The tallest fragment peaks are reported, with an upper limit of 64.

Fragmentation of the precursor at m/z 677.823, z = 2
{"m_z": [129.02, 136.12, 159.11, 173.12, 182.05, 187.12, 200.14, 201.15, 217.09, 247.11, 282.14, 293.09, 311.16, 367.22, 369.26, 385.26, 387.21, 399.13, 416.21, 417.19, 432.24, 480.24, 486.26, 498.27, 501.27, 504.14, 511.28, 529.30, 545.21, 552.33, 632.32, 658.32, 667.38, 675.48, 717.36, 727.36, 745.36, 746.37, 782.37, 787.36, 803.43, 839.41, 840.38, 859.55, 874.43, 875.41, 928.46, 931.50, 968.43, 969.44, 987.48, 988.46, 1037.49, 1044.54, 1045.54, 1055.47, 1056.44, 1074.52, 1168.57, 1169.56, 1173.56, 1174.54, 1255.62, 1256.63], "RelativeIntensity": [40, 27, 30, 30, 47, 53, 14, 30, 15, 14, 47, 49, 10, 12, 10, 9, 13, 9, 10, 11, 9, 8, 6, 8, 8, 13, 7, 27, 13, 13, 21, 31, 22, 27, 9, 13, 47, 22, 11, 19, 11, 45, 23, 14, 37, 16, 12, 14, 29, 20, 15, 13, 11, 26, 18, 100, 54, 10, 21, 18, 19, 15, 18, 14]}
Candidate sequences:
1. VSISEGDDKIEY (high)
Formula: C58H91N13O24; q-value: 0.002; Source protein: rRNA 2'-O-methyltransferase fibrillarin (Fbl, P35550); Taxon: Mus musculus; Cleavage: one end was not made by the enzyme; Order taken from the database: none
Annotated peaks:
Imm-Y 136.12
a2 159.11
y1 182.05
b2 187.12
b3-H2O 282.14
y2-H2O 293.09
y2 311.16
b4-H2O 369.26
b4 387.21
b5-H2O 498.27
y4 552.33
y5 667.38
y6 782.37
b8 803.43
y7 839.41
y7 isotope 840.38
b9 931.50
y8 968.43
y8 isotope 969.44
y9-H2O 1037.49
b10 1044.54
b10 isotope 1045.54
y9 1055.47
y9 isotope 1056.44
y10 1168.57
y10 isotope 1169.56
b11 1173.56
b11 isotope 1174.54
y11 1255.62
y11 isotope 1256.63

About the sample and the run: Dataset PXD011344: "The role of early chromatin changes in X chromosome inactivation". This one is from Mus musculus. Sample details: strain: TX1072 female embryonic stem cell line or derived clone; material: embryonic stem cell nuclear extract; extract: anti-FLAG immunoprecipitation, on-bead digest. Proteins were subjected to digestion with trypsin. Fragmentation was carried out by HCD, with Orbitrap Fusion as the instrument. MS2 resolution: low (0.5 m/z tolerance).